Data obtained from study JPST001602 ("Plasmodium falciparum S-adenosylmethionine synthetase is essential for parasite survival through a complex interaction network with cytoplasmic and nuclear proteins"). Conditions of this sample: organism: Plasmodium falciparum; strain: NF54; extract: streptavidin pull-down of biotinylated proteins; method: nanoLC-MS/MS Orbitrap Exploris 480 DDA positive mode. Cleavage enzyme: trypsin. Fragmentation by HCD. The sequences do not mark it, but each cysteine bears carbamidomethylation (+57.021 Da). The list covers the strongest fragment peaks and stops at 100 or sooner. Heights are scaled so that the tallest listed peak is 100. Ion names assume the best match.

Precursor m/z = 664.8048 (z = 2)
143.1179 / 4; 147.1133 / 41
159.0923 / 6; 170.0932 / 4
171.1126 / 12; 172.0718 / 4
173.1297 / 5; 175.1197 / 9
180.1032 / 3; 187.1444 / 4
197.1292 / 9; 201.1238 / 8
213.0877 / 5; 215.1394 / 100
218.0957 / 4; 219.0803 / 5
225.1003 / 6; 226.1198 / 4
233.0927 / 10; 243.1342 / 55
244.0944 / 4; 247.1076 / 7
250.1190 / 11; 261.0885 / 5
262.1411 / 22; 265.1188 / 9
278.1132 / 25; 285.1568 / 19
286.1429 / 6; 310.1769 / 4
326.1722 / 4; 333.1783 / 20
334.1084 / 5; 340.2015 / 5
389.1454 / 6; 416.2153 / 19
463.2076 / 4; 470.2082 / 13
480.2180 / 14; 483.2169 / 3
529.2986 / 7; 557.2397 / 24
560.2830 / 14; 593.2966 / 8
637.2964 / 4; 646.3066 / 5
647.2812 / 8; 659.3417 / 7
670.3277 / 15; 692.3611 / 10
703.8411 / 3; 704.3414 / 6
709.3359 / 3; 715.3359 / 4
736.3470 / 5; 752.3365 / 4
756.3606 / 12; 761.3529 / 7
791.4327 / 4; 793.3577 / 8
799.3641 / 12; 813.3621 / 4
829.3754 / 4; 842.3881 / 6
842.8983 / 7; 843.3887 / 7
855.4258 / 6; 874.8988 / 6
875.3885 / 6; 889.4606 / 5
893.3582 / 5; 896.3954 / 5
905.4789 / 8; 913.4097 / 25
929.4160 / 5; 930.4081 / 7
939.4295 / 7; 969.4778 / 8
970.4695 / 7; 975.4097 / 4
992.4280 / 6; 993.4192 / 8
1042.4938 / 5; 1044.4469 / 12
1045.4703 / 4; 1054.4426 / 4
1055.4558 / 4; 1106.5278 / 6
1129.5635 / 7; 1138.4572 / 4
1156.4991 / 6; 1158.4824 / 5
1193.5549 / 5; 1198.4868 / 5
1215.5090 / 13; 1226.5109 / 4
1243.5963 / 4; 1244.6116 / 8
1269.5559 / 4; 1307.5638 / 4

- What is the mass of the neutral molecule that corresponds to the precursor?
  In daltons, 1327.595, from (m/z − 1.00728) × 2.

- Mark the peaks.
    147.1133 y1
  310.1769 y2
  470.2082 y3
  557.2397 y4
  670.3277 y5
  799.3641 y6
  913.4097 y7
  1044.4469 y8
  1158.4824 y9
  1215.5090 y10
  171.1126 b2
  285.1568 b3
  896.3954 y7-NH3
  1198.4868 y10-NH3
  143.1179 a2

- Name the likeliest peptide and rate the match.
  LGNMNELSCYK
P(correct): 0.99
Lower-ranked matches: none
Further peaks fit a co-eluting peptide: LEYNYNSHNVYIM(+15.99)ADK, charge 3, m/z 663.97; its peaks: b2 243.1342, y2 262.1411, y3 333.1783, y5 593.2966, y6 756.3606, y7 855.4258, y8 969.4778, y9 1106.5278